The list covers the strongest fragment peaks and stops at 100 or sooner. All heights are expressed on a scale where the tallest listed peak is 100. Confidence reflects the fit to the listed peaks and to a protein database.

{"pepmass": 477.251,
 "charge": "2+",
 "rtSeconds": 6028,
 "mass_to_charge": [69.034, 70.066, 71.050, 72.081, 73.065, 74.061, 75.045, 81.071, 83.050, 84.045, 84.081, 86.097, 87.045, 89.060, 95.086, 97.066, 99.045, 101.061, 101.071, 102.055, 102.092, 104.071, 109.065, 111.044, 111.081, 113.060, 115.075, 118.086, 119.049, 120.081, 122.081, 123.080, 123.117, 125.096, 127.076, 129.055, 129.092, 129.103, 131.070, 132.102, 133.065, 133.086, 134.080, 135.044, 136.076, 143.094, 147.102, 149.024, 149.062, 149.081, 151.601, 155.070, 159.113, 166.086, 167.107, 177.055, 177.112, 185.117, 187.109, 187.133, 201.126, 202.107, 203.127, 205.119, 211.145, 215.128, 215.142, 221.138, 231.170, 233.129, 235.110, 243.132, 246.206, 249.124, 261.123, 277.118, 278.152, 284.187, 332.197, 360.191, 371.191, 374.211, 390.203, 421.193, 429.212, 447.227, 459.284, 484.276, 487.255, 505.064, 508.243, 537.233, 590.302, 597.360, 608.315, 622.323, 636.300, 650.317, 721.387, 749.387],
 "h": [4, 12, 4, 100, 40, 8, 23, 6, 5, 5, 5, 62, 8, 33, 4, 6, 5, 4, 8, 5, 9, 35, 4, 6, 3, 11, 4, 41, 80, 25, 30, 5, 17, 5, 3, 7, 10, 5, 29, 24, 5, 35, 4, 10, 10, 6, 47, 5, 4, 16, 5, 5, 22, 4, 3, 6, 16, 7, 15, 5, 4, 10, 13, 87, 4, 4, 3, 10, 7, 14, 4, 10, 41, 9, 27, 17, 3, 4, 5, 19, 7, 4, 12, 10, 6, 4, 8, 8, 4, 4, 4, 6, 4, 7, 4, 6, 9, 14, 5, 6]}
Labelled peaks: y1 +V 118.086; y2 +S 205.119; b2 +FE 277.118; b3 +L 390.203; b4 +P 487.255; b5 +Y 650.317; b6 +V 749.387; y2-H2O 187.109; a2 249.124; a5 622.323; int PYV 360.191; int PYVS 447.227; imm(P) 70.066; imm(V) 72.081; imm(E-H2O) 84.045; imm(L/I) 86.097; imm(E) 102.055; imm(F) 120.081; imm(Y) 136.076
First choice: FELPYVSV, high
Calculated monoisotopic mass: 952.4906 Da
Explained intensity: 33%
Cleavages seen: 6 of 7
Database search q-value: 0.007
Protein match: Sorting nexin-17 (SNX17, Q15036)
Residues: 182-189
Species: Homo sapiens
Observed mass: 952.487 Da
Residues whose order the peaks leave open: F1-E2

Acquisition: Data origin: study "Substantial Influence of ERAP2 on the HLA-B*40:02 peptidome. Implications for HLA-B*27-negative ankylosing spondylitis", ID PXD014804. This one is from Homo sapiens. The sample: strain: HMy2.C1R transfected with HLA-B*40:02; material: B lymphoblastoid cells; extract: HLA class I-bound peptides (W6/32 immunoaffinity, acid elution). The analysis was done without digesting the sample with a protease. These are HCD spectra acquired on Q Exactive.